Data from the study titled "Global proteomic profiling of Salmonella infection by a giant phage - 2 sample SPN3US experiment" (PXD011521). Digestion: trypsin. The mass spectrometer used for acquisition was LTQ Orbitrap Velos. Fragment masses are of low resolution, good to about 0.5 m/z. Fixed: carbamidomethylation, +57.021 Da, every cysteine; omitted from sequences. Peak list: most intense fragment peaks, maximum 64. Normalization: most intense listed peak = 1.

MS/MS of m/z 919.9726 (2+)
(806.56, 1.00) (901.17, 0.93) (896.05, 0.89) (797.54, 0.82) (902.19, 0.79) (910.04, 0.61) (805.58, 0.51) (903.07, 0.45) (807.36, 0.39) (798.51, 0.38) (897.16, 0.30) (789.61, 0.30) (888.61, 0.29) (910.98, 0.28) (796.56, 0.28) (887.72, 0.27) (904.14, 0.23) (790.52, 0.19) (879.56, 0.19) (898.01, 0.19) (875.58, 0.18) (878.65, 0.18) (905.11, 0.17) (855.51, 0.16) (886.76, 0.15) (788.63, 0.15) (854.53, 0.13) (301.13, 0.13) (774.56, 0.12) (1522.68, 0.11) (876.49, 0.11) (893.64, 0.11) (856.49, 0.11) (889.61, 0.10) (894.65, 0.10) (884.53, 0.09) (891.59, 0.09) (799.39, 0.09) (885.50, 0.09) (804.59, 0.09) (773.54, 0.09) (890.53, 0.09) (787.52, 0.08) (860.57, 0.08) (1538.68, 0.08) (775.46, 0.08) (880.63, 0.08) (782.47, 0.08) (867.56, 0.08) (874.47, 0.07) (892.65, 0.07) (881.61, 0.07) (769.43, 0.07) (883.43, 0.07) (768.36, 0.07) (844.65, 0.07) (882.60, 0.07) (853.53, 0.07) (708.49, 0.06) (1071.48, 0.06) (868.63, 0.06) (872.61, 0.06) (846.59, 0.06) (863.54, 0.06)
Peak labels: none made
Candidate: no reliable match